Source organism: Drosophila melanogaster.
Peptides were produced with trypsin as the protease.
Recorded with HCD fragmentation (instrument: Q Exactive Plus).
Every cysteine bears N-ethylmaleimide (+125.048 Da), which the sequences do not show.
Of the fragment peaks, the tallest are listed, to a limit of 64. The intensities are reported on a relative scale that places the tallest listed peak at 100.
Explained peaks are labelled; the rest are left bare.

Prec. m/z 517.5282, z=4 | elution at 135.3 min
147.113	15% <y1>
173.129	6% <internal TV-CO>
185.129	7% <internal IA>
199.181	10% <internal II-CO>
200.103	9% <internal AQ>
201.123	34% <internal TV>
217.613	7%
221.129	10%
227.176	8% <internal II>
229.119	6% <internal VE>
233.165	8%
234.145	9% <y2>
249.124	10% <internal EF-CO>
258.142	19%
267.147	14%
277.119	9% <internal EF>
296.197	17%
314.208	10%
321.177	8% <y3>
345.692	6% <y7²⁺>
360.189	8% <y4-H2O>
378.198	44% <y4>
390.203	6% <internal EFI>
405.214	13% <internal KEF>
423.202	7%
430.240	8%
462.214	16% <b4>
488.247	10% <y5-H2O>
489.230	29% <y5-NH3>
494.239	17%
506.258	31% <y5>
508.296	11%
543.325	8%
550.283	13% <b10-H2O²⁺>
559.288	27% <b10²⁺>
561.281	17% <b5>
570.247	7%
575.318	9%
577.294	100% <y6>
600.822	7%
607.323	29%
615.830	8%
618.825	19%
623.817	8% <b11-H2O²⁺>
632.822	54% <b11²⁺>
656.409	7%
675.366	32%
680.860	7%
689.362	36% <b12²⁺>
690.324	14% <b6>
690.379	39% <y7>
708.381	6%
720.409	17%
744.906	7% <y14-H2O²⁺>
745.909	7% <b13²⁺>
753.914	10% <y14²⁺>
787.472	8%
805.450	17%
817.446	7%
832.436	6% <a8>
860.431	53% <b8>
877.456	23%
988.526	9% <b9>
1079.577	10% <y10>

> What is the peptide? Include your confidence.
1) RGM[Oxidation]TVEGLKEFIIAQGSSK - 0.99

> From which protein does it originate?
Bifunctional glutamate/proline--tRNA ligase (GluProRS, P28668), residues 470 to 488.